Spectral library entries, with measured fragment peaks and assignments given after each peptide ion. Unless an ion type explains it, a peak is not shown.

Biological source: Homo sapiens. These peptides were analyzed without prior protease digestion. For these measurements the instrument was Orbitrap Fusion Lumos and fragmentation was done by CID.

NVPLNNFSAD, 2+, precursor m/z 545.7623
186.122|20[a(2)] 214.118|15[b(2)] 292.113|25[y(3)] 424.253|19[b(4)] 439.182|59[y(4)]
553.224|58[y(5)] 652.340|100[b(6)] 667.270|54[y(6)] 799.408|64[b(7)] 860.383|19[y(8)-NH3]
877.401|70[y(8)] 886.441|17[b(8)] 957.477|27[b(9)]
Est. probability: 99%

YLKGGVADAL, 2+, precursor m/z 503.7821
203.139|14[y(2)] 249.159|36[a(2)] 277.154|21[b(2)] 371.192|13[y(4)-H2O] 389.203|12[y(4)]
438.235|46[b(9)(2+)] 602.317|12[y(7)] 618.362|19[b(6)] 689.396|20[b(7)] 712.400|12[y(8)-H2O]
730.410|100[y(8)] 804.425|35[b(8)] 875.461|43[b(9)]
Est. probability: 99%